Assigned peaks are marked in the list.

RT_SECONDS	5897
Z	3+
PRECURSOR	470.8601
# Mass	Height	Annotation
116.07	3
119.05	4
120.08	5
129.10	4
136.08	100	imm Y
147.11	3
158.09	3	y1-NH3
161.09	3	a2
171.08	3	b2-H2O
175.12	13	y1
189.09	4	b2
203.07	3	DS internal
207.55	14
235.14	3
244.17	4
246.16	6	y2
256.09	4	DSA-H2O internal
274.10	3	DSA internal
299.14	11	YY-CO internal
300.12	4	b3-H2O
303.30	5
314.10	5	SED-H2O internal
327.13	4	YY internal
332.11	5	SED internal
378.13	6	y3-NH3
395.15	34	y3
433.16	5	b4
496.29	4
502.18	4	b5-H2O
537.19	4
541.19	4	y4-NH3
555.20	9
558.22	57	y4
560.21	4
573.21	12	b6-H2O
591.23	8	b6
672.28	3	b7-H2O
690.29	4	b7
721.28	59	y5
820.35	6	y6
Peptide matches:
1. TSEDSAVYYC(+45.99)AR - very high
Mass error: -0.5 ppm; Backbone bonds with an ion: 8 of 11; Peptide ends: one end was not made by the enzyme; Order not shown by the fragments: T1-S2, E3-D4, S5-A6

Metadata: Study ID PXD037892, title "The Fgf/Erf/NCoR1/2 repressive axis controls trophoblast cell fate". The sample material stems from Mus musculus. Sample details: strain: TSGFP trophoblast stem cell line; material: trophoblast stem cells; genotype: Tbl1x-3xFlag overexpression; treatment: PD0325901; dose: 3 µM; extract: anti-FLAG co-immunoprecipitation of nuclear extract, on-bead digest; method: Q Exactive HF. Protein digestion was performed with trypsin. Ions fragmented via HCD.